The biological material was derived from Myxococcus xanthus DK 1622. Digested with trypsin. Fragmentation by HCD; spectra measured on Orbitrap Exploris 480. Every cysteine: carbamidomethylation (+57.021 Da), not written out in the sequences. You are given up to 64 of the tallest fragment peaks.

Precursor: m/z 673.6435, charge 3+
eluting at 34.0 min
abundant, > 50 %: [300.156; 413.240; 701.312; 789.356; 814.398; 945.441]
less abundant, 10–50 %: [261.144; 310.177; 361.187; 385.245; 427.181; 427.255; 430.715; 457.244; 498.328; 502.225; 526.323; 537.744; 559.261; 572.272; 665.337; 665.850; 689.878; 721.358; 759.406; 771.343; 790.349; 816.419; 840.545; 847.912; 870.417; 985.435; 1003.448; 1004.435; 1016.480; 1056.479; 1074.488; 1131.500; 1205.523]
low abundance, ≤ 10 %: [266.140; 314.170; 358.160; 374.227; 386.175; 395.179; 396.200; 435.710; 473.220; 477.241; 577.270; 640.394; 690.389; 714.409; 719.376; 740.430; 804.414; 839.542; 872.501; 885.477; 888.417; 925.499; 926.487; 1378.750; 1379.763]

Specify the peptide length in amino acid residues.
The peptide has 16 residues.

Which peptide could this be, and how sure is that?
EQRYPDVDAMLEDFYK - 0.99

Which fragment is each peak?
310.177 -> y2+ | 358.160 -> LED internal | 386.175 -> b6-H2O++ | 395.179 -> b6++ | 396.200 -> b3-H2O+ | 427.181 -> PDVD internal | 435.710 -> b7-H2O++ | 457.244 -> y3+ | 473.220 -> y7++ | 502.225 -> b8++ | 537.744 -> b9++ | 559.261 -> b4-H2O+ | 572.272 -> y4+ | 577.270 -> b4+ | 701.312 -> y5+ | 771.343 -> b6-H2O+ | 789.356 -> b6+ | 814.398 -> y6+ | 870.417 -> b7-H2O+ | 888.417 -> b7+ | 945.441 -> y7+ | 985.435 -> b8-H2O+ | 1003.448 -> b8+ | 1016.480 -> y8+ | 1056.479 -> b9-H2O+ | 1074.488 -> b9+ | 1131.500 -> y9+ | 1205.523 -> b10+

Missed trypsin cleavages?
Missed after R3; count 1.

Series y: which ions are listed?
y2, y3, y4, y5, y6, y7, y8 and y9.